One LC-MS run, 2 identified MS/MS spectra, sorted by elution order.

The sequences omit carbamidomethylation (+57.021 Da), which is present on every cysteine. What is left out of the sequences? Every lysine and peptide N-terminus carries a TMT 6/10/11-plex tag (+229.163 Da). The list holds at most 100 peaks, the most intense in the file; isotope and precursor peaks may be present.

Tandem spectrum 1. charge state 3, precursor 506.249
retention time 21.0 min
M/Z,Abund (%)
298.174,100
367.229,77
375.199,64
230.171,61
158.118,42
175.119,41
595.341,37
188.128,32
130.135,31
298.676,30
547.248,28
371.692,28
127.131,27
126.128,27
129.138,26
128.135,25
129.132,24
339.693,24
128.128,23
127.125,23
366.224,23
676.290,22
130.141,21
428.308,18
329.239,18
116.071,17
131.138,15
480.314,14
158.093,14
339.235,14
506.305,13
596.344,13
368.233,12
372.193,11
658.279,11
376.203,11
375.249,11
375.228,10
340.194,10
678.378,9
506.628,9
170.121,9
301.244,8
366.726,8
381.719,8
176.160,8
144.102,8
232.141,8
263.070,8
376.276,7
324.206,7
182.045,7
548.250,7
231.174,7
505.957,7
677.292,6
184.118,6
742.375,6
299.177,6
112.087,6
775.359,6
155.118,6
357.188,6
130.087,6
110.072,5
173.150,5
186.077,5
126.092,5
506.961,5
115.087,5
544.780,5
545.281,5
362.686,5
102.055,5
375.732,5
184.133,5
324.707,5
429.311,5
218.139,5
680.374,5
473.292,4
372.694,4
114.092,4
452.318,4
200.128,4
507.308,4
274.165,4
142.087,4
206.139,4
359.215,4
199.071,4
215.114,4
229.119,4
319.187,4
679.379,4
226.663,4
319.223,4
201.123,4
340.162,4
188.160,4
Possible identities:
- HIDM(ox)VEGDE(me)GR | 0.90
Modifications: oxidation on M4 and methylation on E9 | Explained intensity: 68% | Precursor neutral mass: 1515.725 Da
Matched peaks: immonium E = 102.055, immonium H = 110.072, immonium R-NH3 = 112.087, reporter ion = 126.128, reporter ion = 127.125, reporter ion = 127.131, reporter ion = 128.128, reporter ion = 128.135, reporter ion = 129.132, reporter ion = 129.138, reporter ion = 130.135, reporter ion = 130.141, reporter ion = 131.138, y1-NH3 = 158.093, y1 = 175.119, b1²⁺ = 184.118, internal ID-CO = 201.123, y2-NH3 = 215.114, internal ID = 229.119, whole tag = 230.171, whole tag M+1 = 231.174, y2 = 232.141, internal DM(ox) = 263.070, b3²⁺ = 298.174, b3²⁺ M+1 = 298.676, b3²⁺ M+2 = 299.177, a1 = 339.235, y3-H2O = 357.188, b4-H2O²⁺ = 362.686, b1 = 367.229, b1 M+1 = 368.233, b4²⁺ = 371.692, b4²⁺ M+1 = 372.193, b4²⁺ M+2 = 372.694, y3 = 375.199, a2 = 452.318, b2 = 480.314, y5 = 547.248, y5 M+1 = 548.250, b3 = 595.341, b3 M+1 = 596.344, y6-H2O = 658.279, y6 = 676.290, y6 M+1 = 677.292, b4-CH4SO = 678.378, b4-CH4SO M+1 = 679.379, b4 = 742.375, y7 = 775.359

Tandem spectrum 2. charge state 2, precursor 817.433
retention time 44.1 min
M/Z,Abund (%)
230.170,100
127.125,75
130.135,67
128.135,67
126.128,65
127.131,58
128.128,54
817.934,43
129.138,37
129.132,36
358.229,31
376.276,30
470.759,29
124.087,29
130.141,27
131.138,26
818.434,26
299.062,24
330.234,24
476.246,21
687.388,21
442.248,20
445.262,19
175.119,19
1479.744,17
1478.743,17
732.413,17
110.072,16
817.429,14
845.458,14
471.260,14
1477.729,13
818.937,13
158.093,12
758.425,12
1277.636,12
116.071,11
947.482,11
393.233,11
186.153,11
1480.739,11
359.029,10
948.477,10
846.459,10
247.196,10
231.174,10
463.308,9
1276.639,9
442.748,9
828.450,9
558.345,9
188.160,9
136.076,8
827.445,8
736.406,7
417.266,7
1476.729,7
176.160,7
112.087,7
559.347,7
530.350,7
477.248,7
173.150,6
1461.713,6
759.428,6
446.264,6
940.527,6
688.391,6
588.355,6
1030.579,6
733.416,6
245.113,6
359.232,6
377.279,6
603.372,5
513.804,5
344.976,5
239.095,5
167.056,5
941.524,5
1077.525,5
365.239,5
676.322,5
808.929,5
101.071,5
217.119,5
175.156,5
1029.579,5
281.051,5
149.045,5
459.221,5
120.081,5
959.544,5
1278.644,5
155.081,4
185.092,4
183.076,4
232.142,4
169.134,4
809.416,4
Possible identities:
- QSLEASLAETE(me)GR | 0.90
Modifications: methylation on E11 | Explained intensity: 63% | Precursor neutral mass: 1632.851 Da
Matched peaks: immonium Q = 101.071, immonium R-NH3 = 112.087, reporter ion = 126.128, reporter ion = 127.125, reporter ion = 127.131, reporter ion = 128.128, reporter ion = 128.135, reporter ion = 129.132, reporter ion = 129.138, reporter ion = 130.135, reporter ion = 130.141, reporter ion = 131.138, y1-NH3 = 158.093, y1 = 175.119, whole tag = 230.170, whole tag M+1 = 231.174, y2 = 232.142, a1 = 330.234, b1 = 358.229, b1 M+1 = 359.232, a2 = 417.266, b2 = 445.262, b2 M+1 = 446.264, y4-NH3 = 459.221, y4 = 476.246, y4 M+1 = 477.248, a3 = 530.350, b3 = 558.345, b3 M+1 = 559.347, y6 = 676.322, b4 = 687.388, b4 M+1 = 688.391, b5 = 758.425, b5 M+1 = 759.428, parent²⁺ = 817.429, b6-H2O = 827.445, b6 = 845.458, b6 M+1 = 846.459, b7-H2O = 940.527, b7-H2O M+1 = 941.524, y9 = 947.482, b8 = 1029.579, b8 M+1 = 1030.579, y12 = 1276.639, y12 M+1 = 1277.636, y12 M+2 = 1278.644

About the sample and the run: Species: Mus musculus. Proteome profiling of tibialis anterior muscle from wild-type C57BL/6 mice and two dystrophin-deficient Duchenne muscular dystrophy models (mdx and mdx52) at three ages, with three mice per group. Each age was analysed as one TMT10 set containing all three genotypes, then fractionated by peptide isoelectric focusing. Sample details: strain: C57BL/6 background; material: tibialis anterior muscle; health: mixed: healthy and Duchenne muscular dystrophy models; time: 80 weeks of age; multiplexed genotypes: wild type, mdx, mdx52 (3 mice each); fraction: IEF fraction 48. The sample was digested using trypsin. These are HCD spectra acquired on Q Exactive.